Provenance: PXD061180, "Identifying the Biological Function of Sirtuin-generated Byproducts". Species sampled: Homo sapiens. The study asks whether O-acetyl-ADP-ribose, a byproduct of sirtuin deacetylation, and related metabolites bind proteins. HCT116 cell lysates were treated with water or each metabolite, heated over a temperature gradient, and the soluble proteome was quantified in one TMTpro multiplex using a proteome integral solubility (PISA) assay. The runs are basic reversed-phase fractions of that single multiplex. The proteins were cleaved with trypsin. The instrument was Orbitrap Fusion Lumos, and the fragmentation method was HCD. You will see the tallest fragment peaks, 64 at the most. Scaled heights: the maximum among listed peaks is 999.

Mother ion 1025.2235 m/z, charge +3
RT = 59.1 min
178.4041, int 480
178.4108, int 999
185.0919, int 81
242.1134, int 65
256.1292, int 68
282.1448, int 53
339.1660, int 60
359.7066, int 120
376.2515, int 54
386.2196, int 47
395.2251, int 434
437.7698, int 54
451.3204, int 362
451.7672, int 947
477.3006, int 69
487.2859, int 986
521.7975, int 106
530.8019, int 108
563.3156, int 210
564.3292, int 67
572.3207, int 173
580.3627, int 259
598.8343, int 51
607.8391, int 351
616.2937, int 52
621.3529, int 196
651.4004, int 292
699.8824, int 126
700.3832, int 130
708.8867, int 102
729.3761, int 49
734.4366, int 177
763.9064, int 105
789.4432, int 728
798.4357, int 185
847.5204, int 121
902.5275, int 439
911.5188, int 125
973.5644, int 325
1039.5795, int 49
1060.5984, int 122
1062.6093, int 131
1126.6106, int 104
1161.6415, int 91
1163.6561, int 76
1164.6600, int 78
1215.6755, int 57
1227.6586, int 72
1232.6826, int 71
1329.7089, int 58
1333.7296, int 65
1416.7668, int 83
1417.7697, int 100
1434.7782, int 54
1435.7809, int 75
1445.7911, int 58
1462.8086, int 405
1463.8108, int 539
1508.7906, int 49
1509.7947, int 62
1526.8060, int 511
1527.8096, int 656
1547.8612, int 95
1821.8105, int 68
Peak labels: 451.3204 (y_1 +K[+304.2071]), 580.3627 (y_2 +E), 651.4004 (y_3 +A), 798.4357 (y_4 +M[+15.9949]), 911.5188 (y_5 +L), 1039.5795 (y_6 +Q), 1126.6106 (y_7 +S), 1227.6586 (y_8 +T), 1526.8060 (y_11 +PTT), 763.9064 (y_11²⁺), 376.2515 (b_1 +[+304.2071]-A), 477.3006 (b_2 +T), 564.3292 (b_3 +S), 621.3529 (b_4 +G), 789.4432 (b_6 +PA), 902.5275 (b_7 +I), 973.5644 (b_8 +A), 1060.5984 (b_9 +S), 1161.6415 (b_10 +T), 1232.6826 (b_11 +A), 1333.7296 (b_12 +T), 1434.7782 (b_13 +T), 1547.8612 (b_14 +L), 734.4366 (y_4-CH4SO), 847.5204 (y_5-CH4SO), 1062.6093 (y_7-CH4SO), 1163.6561 (y_8-CH4SO), 1462.8086 (y_11-CH4SO), 1508.7906 (y_11-H2O), 1416.7668 (b_13-H2O), 242.1134 (internal-SGP), 616.2937 (internal-PTTTSQ), 1164.6600 (y_8-CH4SO+i), 1417.7697 (b_13-H2O+i), 1435.7809 (b_13+i), 1463.8108 (y_11-CH4SO+i), 1509.7947 (y_11-H2O+i), 1527.8096 (y_11+i)
ID: [+304.2071]-ATSGPAIASTATTLPTTTSQLM[+15.9949]AEK[+304.2071]
Est. probability: 99%
Elemental formula: C119[13C]14H227N29[15N]4O46S
Monoisotopic mass: 3072.6510 Da
Error: -0.7 ppm
Matched intensity: 54%
From protein: Uncharacterized protein C6orf132 (C6orf132, Q5T0Z8)
Location: 685-709
Species: Homo sapiens